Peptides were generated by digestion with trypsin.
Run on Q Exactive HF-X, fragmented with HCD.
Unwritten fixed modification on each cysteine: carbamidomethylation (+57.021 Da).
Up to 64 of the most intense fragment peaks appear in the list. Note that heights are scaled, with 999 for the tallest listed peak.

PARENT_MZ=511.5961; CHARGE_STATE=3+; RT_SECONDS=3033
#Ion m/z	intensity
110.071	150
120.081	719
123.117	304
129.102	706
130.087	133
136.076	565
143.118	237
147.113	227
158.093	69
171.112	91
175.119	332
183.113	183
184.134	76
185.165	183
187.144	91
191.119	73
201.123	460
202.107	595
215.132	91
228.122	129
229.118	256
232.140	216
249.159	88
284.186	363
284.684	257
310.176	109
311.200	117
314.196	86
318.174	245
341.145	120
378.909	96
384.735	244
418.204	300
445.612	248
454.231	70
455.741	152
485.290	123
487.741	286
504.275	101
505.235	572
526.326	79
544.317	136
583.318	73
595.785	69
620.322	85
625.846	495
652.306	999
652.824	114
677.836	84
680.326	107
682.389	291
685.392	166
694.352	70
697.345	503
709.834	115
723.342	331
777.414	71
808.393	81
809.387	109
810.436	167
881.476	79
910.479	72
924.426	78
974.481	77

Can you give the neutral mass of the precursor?
1531.766 Da, calculated as (m/z − 1.00728) × 3.

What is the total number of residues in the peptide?
14 residues long.

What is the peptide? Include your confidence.
DLKPENIAFSGEGR [confident]

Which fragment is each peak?
120.081 → imm(F)
158.093 → y(1)-NH3
175.119 → y(1)
201.123 → a(2)
229.118 → b(2)
232.140 → y(2)
341.145 → PEN internal
418.204 → y(4)
454.231 → PENI internal
505.235 → y(5)
652.306 → y(6)
680.326 → b(6)-NH3
697.345 → b(6)
723.342 → y(7)
810.436 → b(7)
881.476 → b(8)

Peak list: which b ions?
b2, b6, b7 and b8.

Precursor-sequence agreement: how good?
From the calculated m/z, 511.5950, an error of +2.2 ppm follows.

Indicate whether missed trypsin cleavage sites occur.
No missed cleavages.